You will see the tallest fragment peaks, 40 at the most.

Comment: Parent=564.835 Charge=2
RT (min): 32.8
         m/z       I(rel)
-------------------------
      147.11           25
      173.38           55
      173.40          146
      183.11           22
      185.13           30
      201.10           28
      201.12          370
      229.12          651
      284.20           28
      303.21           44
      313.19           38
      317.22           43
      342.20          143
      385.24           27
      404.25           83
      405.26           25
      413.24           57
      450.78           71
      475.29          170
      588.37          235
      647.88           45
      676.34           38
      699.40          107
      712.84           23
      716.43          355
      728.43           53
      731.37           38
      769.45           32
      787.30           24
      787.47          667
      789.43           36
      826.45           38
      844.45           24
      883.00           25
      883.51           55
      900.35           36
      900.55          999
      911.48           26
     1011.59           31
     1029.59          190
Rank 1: VELAQLASGLK [99%]
PTMs: none
Molecular formula: C50H89N13O16
Matched intensity: 84%
Bonds covered: 9 of 10
Protein: Polymerase/histidinol phosphatase N-terminal domain-containing protein (FEAC_09890, A0A0D8FYB4)
Position in protein: 251-261
Protein's organism: Ferrimicrobium acidiphilum
Measured neutral mass: 1127.655 Da
Residues whose order the peaks leave open: G9-L10
Peak annotations: 147.11 y(1)+ +K, 317.22 y(3)+ +GL, 404.25 y(4)+ +S, 475.29 y(5)+ +A, 588.37 y(6)+ +L, 716.43 y(7)+ +Q, 787.47 y(8)+ +A, 900.55 y(9)+ +L, 450.78 y(9)++, 1029.59 y(10)+ +E, 229.12 b(2)+ +VE, 342.20 b(3)+ +L, 413.24 b(4)+ +A, 699.40 y(7)-NH3+, 1011.59 y(10)-H2O+, 201.12 a(2)+, 385.24 a(4)+, 185.13 LA internal, 313.19 LAQ internal

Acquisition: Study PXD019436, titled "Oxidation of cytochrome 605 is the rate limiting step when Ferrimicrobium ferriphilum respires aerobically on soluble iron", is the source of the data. Sample from Ferrimicrobium acidiphilum DSM 19497. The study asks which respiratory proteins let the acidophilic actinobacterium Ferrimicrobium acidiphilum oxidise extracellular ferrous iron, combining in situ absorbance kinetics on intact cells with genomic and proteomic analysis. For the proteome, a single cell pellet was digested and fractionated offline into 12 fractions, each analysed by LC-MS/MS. Proteins were digested with trypsin. Instrument used: Orbitrap Fusion. Fragmentation used: HCD.